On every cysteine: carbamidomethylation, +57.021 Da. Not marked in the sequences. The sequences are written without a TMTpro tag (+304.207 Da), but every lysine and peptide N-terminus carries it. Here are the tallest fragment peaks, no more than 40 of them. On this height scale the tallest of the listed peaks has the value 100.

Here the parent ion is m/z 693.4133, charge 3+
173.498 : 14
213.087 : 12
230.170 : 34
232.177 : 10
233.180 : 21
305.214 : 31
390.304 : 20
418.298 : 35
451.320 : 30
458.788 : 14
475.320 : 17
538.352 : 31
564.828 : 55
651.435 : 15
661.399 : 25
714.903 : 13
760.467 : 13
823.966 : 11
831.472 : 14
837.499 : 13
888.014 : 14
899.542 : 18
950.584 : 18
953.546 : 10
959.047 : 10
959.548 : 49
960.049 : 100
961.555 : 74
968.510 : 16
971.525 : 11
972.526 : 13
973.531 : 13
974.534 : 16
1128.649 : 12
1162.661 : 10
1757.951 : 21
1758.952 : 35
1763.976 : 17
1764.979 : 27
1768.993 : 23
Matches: {"LGWVRPDLGELSK": 0.99}
PTMs: only the fixed ones
Taxon: Rattus norvegicus
Residues the ladder does not order: P6-D7, G9-E10
Peak assignments:
305.214	tag ion
390.304	a1
418.298	b1
451.320	y1
458.788	b5^2
475.320	b2
538.352	y2
564.828	b7^2
651.435	y3
661.399	b3
760.467	b4
837.499	y5
899.542	b5-NH3
950.584	y6
1128.649	b7
1162.661	y8

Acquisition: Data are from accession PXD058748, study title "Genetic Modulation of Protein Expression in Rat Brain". The sample derives from Rattus norvegicus. Digestion: trypsin. Precursors were fragmented using HCD; instrument: Orbitrap Fusion.